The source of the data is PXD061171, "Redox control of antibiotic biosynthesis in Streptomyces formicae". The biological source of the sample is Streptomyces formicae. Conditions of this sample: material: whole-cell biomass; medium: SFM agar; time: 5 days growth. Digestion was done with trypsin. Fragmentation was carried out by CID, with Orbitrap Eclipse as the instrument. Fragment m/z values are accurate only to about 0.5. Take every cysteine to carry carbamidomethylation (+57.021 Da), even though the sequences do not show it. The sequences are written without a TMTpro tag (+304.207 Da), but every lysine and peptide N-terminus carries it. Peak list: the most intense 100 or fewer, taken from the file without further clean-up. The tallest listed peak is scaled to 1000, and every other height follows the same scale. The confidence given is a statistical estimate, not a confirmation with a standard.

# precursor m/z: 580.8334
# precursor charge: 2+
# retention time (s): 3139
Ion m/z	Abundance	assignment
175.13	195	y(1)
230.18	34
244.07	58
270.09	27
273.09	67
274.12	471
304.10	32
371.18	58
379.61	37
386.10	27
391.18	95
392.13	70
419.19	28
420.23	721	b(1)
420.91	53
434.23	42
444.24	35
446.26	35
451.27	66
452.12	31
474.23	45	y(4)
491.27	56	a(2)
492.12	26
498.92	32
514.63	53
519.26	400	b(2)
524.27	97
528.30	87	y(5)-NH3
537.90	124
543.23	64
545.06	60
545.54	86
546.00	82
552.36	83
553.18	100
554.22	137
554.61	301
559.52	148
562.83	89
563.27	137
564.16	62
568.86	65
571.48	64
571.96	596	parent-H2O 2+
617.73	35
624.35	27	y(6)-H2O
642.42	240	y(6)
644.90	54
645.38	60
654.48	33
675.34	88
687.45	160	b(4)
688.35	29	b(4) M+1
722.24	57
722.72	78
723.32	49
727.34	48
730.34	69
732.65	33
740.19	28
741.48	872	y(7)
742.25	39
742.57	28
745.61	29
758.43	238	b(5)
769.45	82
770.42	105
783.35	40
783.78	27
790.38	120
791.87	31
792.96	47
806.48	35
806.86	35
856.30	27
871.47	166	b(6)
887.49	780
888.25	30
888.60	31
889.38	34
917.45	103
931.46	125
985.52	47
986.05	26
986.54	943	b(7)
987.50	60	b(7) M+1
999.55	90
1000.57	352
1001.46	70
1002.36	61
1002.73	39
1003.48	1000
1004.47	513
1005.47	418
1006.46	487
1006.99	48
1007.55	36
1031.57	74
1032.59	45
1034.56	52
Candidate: DVPAALDR (confident)
Modifications: only the fixed ones | Molecular formula: C44[13C]7H86N12[15N]2O16 | Precursor mass error: +0.1 ppm | Matched intensity: 35% | Bonds covered: 6 of 7 | Source protein: Putative lipoprotein (KY5_6204c, A0A291QI07) | Protein positions: 92-99 | Observed mass: 1159.652 Da